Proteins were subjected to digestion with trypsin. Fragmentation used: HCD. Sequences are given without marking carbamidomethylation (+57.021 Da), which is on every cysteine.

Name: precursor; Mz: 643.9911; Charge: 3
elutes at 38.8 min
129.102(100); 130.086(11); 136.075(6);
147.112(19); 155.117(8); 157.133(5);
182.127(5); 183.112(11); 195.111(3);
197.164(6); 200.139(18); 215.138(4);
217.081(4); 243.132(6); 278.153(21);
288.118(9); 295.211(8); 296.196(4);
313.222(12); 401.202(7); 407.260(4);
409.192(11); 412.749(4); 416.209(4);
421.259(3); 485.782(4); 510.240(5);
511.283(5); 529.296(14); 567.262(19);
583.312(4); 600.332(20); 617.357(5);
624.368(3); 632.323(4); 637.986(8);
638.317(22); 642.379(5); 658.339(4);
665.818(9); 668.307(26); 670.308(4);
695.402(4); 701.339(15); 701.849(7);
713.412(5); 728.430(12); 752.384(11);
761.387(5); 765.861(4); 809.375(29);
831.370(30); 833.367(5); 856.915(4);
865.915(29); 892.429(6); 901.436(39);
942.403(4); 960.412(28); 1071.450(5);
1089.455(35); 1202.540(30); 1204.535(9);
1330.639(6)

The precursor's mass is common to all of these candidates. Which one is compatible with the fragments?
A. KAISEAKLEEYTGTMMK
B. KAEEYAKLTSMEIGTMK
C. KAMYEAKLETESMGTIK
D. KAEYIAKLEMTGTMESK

Choice A (KAISEAKLEEYTGTMMK).

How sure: 99%
Labelled peaks:
y1-H2O: 129.102
y1-NH3: 130.086
immonium Y: 136.075
y1: 147.112
b2-H2O: 182.127
b2-NH3: 183.112
b2: 200.139
int LE-CO: 215.138
int SE: 217.081
int LE: 243.132
y2: 278.153
int SEA: 288.118
b3-H2O: 295.211
b3-NH3: 296.196
b3: 313.222
int AISE: 401.202
y3: 409.192
b8-NH3++: 412.749
int SEAK: 416.209
b8++: 421.259
b9++: 485.782
y4: 510.240
b5-H2O: 511.283
b5: 529.296
y5: 567.262
b6-NH3: 583.312
b6: 600.332
parent-H2O+++: 637.986
parent-NH3+++: 638.317
y11++: 665.818
y6: 668.307
y12++: 701.339
b7: 728.430
b14-H2O++: 752.384
b14++: 761.387
y13++: 765.861
y14++: 809.375
y7: 831.370
y15-H2O++: 856.915
y15++: 865.915
b16++: 892.429
y16++: 901.436
y8-H2O: 942.403
y8: 960.412
y9-H2O: 1071.450
y9: 1089.455
y10: 1202.540
y11: 1330.639